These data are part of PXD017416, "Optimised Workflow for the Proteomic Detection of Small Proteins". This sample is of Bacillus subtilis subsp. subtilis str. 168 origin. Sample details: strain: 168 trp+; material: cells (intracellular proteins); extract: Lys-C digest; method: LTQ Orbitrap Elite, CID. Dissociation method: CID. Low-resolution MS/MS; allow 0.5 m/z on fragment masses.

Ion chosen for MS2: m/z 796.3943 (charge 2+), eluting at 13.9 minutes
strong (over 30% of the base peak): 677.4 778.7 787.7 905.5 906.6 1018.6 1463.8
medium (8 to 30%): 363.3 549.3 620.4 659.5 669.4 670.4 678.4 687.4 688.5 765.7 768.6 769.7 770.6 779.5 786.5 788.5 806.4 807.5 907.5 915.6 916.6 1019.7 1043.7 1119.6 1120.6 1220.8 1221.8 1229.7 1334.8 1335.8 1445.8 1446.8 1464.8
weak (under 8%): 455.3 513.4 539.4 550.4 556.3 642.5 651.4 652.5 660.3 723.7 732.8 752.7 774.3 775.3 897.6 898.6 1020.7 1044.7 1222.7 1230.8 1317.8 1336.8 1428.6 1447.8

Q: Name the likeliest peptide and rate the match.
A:
* KENTTIVEGAGETDK | secure

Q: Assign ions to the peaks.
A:
* 363.3 = y3
* 455.3 = b4-H2O
* 549.3 = y5
* 550.4 = y5 M+1
* 556.3 = b5-H2O
* 620.4 = y6
* 659.5 = a6
* 669.4 = b6-H2O
* 670.4 = b6-NH3
* 677.4 = y7
* 678.4 = y7 M+1
* 687.4 = b6
* 688.5 = b6 M+1
* 768.6 = b7-H2O
* 786.5 = b7
* 787.7 = p-H2O^2
* 806.4 = y8
* 807.5 = y8 M+1
* 897.6 = b8-H2O
* 905.5 = y9
* 906.6 = y9 M+1
* 915.6 = b8
* 916.6 = b8 M+1
* 1018.6 = y10
* 1019.7 = y10 M+1
* 1043.7 = b10
* 1044.7 = b10 M+1
* 1119.6 = y11
* 1120.6 = y11 M+1
* 1220.8 = y12
* 1221.8 = y12 M+1
* 1229.7 = b12
* 1230.8 = b12 M+1
* 1317.8 = y13-NH3
* 1334.8 = y13
* 1335.8 = y13 M+1
* 1428.6 = b14-NH3
* 1445.8 = b14
* 1446.8 = b14 M+1
* 1463.8 = y14
* 1464.8 = y14 M+1

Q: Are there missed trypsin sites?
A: The missed-cleavage count is 1, with no cut after K1.

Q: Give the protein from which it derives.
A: Chaperonin GroEL (groEL, P28598), residues 325 to 339.